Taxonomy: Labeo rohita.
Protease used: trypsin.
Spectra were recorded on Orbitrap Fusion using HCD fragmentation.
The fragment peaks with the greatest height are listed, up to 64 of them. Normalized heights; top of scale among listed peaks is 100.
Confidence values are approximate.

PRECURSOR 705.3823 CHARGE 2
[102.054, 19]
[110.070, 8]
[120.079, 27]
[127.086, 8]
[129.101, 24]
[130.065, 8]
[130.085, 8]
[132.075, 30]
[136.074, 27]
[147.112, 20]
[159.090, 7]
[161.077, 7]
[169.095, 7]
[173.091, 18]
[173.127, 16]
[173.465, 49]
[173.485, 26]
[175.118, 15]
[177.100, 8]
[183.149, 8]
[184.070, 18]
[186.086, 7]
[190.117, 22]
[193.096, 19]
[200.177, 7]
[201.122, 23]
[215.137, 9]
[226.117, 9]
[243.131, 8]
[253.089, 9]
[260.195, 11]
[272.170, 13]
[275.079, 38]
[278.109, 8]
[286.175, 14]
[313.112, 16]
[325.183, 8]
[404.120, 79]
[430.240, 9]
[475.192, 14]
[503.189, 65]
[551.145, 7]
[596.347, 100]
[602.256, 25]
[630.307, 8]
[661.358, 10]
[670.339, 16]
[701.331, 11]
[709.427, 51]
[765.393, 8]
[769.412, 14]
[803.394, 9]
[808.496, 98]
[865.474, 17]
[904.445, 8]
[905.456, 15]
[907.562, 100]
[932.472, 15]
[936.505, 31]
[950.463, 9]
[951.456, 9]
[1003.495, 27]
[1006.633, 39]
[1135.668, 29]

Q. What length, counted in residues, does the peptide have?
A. It contains 13 residues.

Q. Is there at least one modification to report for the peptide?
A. Yes; carbamidomethylation on the N-terminus and carbamidomethylation on C2.

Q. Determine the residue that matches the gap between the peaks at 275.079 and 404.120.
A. Delta = 129.041; match: glutamate (E) (residue mass 129.043).

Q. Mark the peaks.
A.
  175.118 y1+ +R
  272.170 y2+ +P
  596.347 y6+
  709.427 y7+ +I
  808.496 y8+ +V
  907.562 y9+ +V
  1006.633 y10+ +V
  1135.668 y11+ +E
  275.079 b2+ +[Carbamidomethyl]-GC[Carbamidomethyl]
  404.120 b3+ +E
  503.189 b4+ +V
  602.256 b5+ +V
  701.331 b6+ +V
  475.192 a4+
  169.095 int PA
  226.117 int PAG
  325.183 int PAGV
  102.054 imm(E)

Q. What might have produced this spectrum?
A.
1. [Carbamidomethyl]-GC[Carbamidomethyl]EVVVIPAGVPR (90%)

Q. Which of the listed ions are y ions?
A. y1, y2, y6, y7, y8, y9, y10 and y11.

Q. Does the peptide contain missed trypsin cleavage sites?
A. Zero missed sites.

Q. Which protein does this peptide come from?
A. Malate dehydrogenase (H4Q32_022221, A0ABQ8MA10), residues 91 to 103; number of other genes with the same peptide: 1.